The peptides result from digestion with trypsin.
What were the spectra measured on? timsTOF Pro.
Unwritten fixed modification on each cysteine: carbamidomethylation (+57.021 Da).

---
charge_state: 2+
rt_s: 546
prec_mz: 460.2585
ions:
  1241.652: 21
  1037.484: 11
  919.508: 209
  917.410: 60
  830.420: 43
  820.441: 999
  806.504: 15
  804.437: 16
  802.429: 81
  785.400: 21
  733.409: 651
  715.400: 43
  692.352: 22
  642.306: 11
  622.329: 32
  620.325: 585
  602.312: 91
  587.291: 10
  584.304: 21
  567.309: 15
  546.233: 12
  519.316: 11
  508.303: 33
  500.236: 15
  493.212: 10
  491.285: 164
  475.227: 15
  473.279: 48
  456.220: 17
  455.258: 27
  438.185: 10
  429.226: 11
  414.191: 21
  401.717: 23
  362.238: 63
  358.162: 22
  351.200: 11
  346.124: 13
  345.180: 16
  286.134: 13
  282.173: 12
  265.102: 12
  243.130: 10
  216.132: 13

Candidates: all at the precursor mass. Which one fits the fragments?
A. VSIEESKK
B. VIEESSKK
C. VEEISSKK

Option A.

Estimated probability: 99%
Peak labels: 362.238 -> y(3) | 491.285 -> y(4) | 620.325 -> y(5) | 733.409 -> y(6) | 820.441 -> y(7) | 473.279 -> y(4)-18 | 602.312 -> y(5)-18 | 715.400 -> y(6)-18 | 802.429 -> y(7)-18 | 401.717 -> y(7)-18^2 | 919.508 -> precursor | 216.132 -> internal SK | 346.124 -> internal EES